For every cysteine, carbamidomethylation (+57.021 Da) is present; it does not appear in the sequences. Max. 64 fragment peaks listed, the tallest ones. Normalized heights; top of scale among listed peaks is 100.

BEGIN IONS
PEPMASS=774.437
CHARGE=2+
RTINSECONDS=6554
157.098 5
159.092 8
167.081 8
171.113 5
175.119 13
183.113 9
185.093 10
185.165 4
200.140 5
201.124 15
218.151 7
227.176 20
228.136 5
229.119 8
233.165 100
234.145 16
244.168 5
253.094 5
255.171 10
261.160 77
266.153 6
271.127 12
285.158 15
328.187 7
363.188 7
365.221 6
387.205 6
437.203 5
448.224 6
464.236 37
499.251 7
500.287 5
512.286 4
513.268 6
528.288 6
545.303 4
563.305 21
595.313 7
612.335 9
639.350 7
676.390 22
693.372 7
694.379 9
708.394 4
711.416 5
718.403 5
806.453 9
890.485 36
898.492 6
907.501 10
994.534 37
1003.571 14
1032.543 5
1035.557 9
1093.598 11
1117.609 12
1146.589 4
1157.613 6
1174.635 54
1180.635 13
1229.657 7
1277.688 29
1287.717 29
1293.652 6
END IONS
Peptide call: IFIGNLDVLVTESK
Posterior probability: 99%
Alternative assignments: none close
Chemical formula: C71H118N16O22; Theoretical neutral mass: 1546.8607 Da; Cleavages seen: 10 of 13; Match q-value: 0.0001; Protein: RRM domain-containing protein (A0A8R1WGM9); Protein's organism: Bombyx mori
Peak labels: {"a_2": 233.17, "b_2": 261.16, "y_11": 1174.64, "y_4": 464.24, "y_8": 890.49, "y_12": 1287.72, "y_6": 676.39, "y_5": 563.31, "y_2": 234.15, "VT internal": 201.12, "IGN internal": 285.16, "y_9": 1003.57, "y_10": 1117.61, "VT-H2O internal": 183.11, "LD internal": 229.12, "y_3": 363.19, "LDV internal": 328.19, "b_5-NH3": 528.29, "y_11-NH3": 1157.61, "NL-CO internal": 200.14, "NL internal": 228.14, "IG internal": 171.11}

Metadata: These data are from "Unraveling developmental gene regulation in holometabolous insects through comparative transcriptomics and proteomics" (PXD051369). The analysed material came from Bombyx mori. The peptides come from proteins digested with trypsin. The mass spectrometer used was Orbitrap Exploris 480, with HCD as the fragmentation method.